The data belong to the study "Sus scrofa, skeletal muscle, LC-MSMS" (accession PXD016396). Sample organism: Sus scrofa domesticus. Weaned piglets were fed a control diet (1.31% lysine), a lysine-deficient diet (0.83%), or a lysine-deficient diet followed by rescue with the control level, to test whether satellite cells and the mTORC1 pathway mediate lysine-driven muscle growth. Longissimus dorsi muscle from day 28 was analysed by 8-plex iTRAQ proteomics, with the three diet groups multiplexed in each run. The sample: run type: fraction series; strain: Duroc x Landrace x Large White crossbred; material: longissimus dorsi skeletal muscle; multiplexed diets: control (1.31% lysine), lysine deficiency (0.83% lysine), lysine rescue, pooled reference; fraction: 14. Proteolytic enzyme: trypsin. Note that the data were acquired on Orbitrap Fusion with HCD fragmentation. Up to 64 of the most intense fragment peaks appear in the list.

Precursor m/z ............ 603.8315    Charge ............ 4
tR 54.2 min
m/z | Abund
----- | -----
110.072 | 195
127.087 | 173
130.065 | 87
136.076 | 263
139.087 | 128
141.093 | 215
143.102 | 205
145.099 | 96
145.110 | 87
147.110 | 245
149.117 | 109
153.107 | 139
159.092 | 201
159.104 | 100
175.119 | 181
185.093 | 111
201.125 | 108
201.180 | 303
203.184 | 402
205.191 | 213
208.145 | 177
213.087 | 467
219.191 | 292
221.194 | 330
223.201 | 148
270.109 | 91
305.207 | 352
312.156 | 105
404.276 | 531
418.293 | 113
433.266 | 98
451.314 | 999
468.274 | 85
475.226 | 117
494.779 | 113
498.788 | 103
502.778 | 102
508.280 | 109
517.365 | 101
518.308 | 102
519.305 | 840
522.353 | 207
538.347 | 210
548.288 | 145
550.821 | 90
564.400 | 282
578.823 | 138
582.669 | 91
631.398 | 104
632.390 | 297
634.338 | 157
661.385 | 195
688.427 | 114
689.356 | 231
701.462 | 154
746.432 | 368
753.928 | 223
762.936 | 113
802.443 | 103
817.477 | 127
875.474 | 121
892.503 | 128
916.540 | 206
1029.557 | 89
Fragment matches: y1 at 451.314; y2 at 564.400; y3 at 701.462; y7++ at 578.823; b1 at 404.276; b2 at 519.305; b3 at 632.390; b4 at 746.432; b5 at 817.477; b7 at 1029.557; y8-NH3++ at 634.338; internal GPD at 270.109; internal PDV at 312.156; immonium H at 110.072; immonium W at 159.092
Call: (itraq8)-VDINAPDVQGPDWHLK(itraq8) 0.99
Mods: an iTRAQ 8-plex tag on the N-terminus and an iTRAQ 8-plex tag on K16